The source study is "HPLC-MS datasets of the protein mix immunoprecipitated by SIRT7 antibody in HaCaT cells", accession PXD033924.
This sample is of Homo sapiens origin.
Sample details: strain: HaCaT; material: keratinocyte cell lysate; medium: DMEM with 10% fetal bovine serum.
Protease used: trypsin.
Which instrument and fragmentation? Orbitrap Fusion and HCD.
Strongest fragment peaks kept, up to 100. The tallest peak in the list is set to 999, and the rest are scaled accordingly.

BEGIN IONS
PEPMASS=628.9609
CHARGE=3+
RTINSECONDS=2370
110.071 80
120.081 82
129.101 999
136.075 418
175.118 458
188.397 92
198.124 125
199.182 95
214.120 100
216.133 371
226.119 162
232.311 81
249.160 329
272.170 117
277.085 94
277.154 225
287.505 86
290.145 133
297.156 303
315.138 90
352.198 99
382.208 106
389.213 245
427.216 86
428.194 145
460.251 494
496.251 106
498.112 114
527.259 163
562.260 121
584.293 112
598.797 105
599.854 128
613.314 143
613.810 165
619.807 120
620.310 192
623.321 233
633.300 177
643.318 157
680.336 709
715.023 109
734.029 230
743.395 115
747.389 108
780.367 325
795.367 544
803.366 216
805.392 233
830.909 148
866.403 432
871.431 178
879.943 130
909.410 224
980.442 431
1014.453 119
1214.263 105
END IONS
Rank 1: GDYHRYLAEFATGNDR, 0.98
Modified residues: none
Calculated monoisotopic mass: 1883.8551 Da
Precursor mass error: +3.1 ppm
Intensity explained: 21%
Cleavages seen: 8 of 15
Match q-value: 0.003
From protein: 14-3-3 protein epsilon (YWHAE, P62258)
Residues: 126-141
Organism: Homo sapiens
Peak identities: 175.118 y1 +R, 290.145 y2 +D, 562.260 y5 +TGN, 633.300 y6 +A, 780.367 y7 +F, 909.410 y8 +E, 980.442 y9 +A, 315.138 b5²⁺, 110.071 imm H, 120.081 imm F, 136.075 imm Y
Likely co-fragmented peptide: SKPGAAMVEM(+15.99)ADGYAVDR, charge 3, m/z 628.63; its peaks: 216.133 b2, 389.213 y3, 460.251 y4, 680.336 y6, 795.367 y7, 866.403 y8, 871.431 b9